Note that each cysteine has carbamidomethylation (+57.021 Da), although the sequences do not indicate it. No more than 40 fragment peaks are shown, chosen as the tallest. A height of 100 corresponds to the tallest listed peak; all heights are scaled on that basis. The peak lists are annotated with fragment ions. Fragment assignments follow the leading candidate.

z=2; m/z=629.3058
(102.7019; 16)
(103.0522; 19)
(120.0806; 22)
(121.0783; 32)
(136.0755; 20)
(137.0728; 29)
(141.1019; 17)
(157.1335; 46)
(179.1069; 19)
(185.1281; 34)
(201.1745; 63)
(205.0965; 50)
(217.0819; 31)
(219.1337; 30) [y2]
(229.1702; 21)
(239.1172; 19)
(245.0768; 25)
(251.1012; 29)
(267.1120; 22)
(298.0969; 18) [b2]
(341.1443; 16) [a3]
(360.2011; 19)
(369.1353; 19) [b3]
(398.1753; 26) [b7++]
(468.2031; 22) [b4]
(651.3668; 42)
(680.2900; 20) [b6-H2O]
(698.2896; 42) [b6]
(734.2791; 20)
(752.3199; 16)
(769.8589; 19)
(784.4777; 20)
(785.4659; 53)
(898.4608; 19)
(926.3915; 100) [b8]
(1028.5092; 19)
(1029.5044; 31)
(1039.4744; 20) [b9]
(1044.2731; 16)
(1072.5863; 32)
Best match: CHAVTEPMIIS
Confidence: very high, 99%
Modified residues: only the fixed ones
Chemical formula: C53H88N14O17S2
Monoisotopic mass: 1256.5893 Da
Precursor error: +6.1 ppm
Explained intensity: 28%
Cleavages seen: 7 of 10
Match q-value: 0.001
Source protein: Lipoxygenase (LOC112292633, A9U1H4)
Species: Physcomitrium patens
Observed mass: 1256.597 Da

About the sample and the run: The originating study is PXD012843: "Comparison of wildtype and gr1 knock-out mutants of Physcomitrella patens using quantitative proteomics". Sample species: Physcomitrium patens. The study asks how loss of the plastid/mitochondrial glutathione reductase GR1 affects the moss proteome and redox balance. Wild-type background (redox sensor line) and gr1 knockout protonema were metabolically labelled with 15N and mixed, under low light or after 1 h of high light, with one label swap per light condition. Recorded for this sample: material: protonema; treatment: high light; time: 1 h; mixed genotypes: wild type background (plastid roGFP2 sensor line) and gr1 knockout. Digestion was done with trypsin. These are HCD spectra acquired on Q Exactive.